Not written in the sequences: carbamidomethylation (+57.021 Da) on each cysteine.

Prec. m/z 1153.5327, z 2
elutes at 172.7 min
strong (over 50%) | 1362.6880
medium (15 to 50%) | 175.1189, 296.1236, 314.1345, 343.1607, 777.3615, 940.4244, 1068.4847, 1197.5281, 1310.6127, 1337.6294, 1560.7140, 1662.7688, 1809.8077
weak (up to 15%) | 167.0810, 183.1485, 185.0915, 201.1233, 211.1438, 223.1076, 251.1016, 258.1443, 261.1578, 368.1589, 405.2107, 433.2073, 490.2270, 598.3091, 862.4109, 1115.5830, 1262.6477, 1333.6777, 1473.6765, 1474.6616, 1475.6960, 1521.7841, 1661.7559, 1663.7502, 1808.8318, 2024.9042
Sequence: LAPSEFTSYLEQYGNTICGR
Confidence: 0.90
PTMs: only the fixed ones | Chemical formula: C101H152N26O34S | Calculated monoisotopic mass: 2305.0685 Da | Precursor mass error: -7.7 ppm | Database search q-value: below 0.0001 | Source protein: Protein MEMO1 (A0A3Q0KTB5) | Order taken from the database: L1-P3, S4-E5, G14-G19
Peak assignments: y1 (175.1189), int(PSE-H2O) (296.1236), int(PSE) (314.1345), y7 (777.3615), y8 (940.4244), y9 (1068.4847), y10 (1197.5281), y11 (1310.6127), y12 (1473.6765), y13 (1560.7140), y14 (1661.7559), y14 M+1 (1662.7688), y15 (1808.8318), y17 (2024.9042)

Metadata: This one is from Schistosoma mansoni. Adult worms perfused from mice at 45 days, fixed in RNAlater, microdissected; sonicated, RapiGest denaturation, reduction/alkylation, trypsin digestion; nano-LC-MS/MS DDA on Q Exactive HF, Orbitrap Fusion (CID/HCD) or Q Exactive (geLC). The proteins had been digested by trypsin.